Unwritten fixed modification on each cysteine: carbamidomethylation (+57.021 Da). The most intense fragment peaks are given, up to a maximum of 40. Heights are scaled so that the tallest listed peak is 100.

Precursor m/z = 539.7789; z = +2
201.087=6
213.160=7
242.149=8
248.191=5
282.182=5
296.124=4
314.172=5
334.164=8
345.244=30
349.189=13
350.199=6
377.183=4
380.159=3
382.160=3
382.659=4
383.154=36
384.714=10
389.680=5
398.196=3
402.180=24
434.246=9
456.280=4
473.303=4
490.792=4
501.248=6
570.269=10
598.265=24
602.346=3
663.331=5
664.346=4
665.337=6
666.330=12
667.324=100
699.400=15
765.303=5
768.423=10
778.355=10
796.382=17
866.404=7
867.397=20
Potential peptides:
1. LVS[Phospho]PEQPPK[Label:2H(4)] (prob. 99%)
Formula: C45H72[2H]4N11O17P
Calculated mass: 1077.5409 Da
Precursor mass error: +2.1 ppm
Matched intensity: 26%
Bonds covered: 6 of 8
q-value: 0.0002
From protein: Band 4.1-like protein 2 (EPB41L2, O43491)
Protein's organism: Homo sapiens
Observed mass: 1077.543 Da
Ions assigned:
201.087=6 [unknown]
213.160=7 [b2]
242.149=8 [unknown]
248.191=5 [y2]
282.182=5 [b3-H3PO4]
296.124=4 [unknown]
314.172=5 [unknown]
334.164=8 [unknown]
345.244=30 [y3]
349.189=13 [unknown]
350.199=6 [y6^2+]
377.183=4 [unknown]
380.159=3 [b3]
382.160=3 [unknown]
382.659=4 [unknown]
383.154=36 [unknown]
384.714=10 [y7-H3PO4^2+]
389.680=5 [unknown]
398.196=3 [unknown]
402.180=24 [unknown]
434.246=9 [y8-H3PO4^2+]
456.280=4 [y4-NH3]
473.303=4 [y4]
490.792=4 [precursor-H3PO4^2+]
501.248=6 [unknown]
570.269=10 [unknown]
598.265=24 [unknown]
602.346=3 [y5]
663.331=5 [unknown]
664.346=4 [unknown]
665.337=6 [unknown]
666.330=12 [unknown]
667.324=100 [unknown]
699.400=15 [y6]
765.303=5 [unknown]
768.423=10 [y7-H3PO4]
778.355=10 [unknown]
796.382=17 [unknown]
866.404=7 [y7]
867.397=20 [unknown]

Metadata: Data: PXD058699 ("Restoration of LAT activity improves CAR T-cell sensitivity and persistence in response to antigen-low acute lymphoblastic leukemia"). Species of origin: Homo sapiens. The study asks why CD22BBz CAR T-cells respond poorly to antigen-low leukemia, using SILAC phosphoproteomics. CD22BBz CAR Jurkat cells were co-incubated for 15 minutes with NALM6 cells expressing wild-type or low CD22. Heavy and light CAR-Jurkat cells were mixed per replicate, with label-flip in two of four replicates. Sample conditions: strain: Jurkat (CD22BBz CAR clone) co-incubated with NALM6; material: cells; time: 15 min co-incubation; extract: phosphopeptides (TiO2 and Fe-NTA enrichment); fraction: high pH fraction 11. Enzyme used for proteolysis: trypsin. The spectra come from Q Exactive HF-X, and fragmentation was by HCD.